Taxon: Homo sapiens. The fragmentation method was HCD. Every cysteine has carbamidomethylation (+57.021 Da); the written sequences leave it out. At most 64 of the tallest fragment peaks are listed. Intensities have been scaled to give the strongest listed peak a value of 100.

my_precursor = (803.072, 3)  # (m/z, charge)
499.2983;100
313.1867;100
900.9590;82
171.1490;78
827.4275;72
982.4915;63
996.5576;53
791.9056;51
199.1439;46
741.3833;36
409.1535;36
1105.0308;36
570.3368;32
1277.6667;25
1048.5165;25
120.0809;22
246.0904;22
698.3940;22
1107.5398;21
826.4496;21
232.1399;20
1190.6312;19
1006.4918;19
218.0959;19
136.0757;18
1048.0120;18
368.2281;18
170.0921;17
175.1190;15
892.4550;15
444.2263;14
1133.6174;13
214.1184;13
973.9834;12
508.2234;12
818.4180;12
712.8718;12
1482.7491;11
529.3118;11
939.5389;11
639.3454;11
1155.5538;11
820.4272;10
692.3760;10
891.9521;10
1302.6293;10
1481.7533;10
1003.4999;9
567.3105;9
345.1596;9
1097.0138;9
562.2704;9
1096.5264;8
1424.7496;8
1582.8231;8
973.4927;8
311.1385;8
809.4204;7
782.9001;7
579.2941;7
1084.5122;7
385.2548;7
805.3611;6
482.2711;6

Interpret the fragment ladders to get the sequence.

A neutral mass of 2406.194 Da follows from the precursor at m/z 803.072 with charge 3+.

y ions: C-terminus first, starting mass water plus a proton (19.018):
y1 175.1190: +156.1012 = R
y2 232.1399: +57.0209 = G
y ion 499.2983: +267.1584 = an unassigned stretch
y ion 570.3368: +71.0385 = A
y ion 698.3940: +128.0572 = Q
y ion 826.4496: +128.0556 = Q
y ion 939.5389: +113.0893 = L/I
y ion 996.5576: +57.0187 = G
y ion 1133.6174: +137.0598 = H
y ion 1190.6312: +57.0138 = G
y ion 1277.6667: +87.0355 = S
y ion 1424.7496: +147.0829 = F
y ion 1481.7533: +57.0037 = G
Gap from the last y ion to MH+: 925.45 = an unassigned stretch

b ladder, read from the N-terminal end, beginning with a proton (1.007):
b2 199.1439: +198.1366 = tentatively V + V
b3 313.1867: +114.0428 = N
b4 444.2263: +131.0396 = M

Given the precursor mass, the b ion at 444.2263 and the y ion at 1481.7533 break bonds that are 482.23 apart: an unassigned stretch

That gives {198.1366}NM{482.23}GFSGHGLQQA{267.1584}GR; these steps do not settle the rest. L is written for L/I.

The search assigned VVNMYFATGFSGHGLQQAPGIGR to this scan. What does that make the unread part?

198.1366: VV, 198.137 by calculation
482.23: YFAT, 482.217 by calculation
267.1584: PGI, 267.158 by calculation
Total: 2406.190 Da calculated, 2406.194 Da from the precursor.

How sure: 99%
Matched peaks: 120.0809 -> immonium F, 136.0757 -> immonium Y, 171.1490 -> a2, 175.1190 -> y1, 199.1439 -> b2, 214.1184 -> int VN, 218.0959 -> int NM-CO, 232.1399 -> y2, 246.0904 -> int NM, 311.1385 -> int YF, 313.1867 -> b3, 345.1596 -> int VNM, 409.1535 -> int NMY, 444.2263 -> b4, 482.2711 -> y5-NH3, 499.2983 -> y5, 508.2234 -> int VNMY, 567.3105 -> y11++, 570.3368 -> y6, 639.3454 -> y13++, 698.3940 -> y7, 712.8718 -> y14++, 741.3833 -> y15++, 782.9001 -> y16-H2O++, 791.9056 -> y16++, 809.4204 -> y8-NH3, 818.4180 -> y17-H2O++, 826.4496 -> y8, 827.4275 -> y17++, 891.9521 -> y18-H2O++, 892.4550 -> y18-NH3++, 900.9590 -> y18++, 939.5389 -> y9, 973.4927 -> y19-H2O++, 973.9834 -> y19-NH3++, 982.4915 -> y19++, 996.5576 -> y10, 1048.0120 -> y20++, 1048.5165 -> y20++ M+1, 1096.5264 -> y21-NH3++, 1105.0308 -> y21++, 1133.6174 -> y11, 1190.6312 -> y12, 1277.6667 -> y13, 1424.7496 -> y14, 1481.7533 -> y15, 1482.7491 -> y15 M+1, 1582.8231 -> y16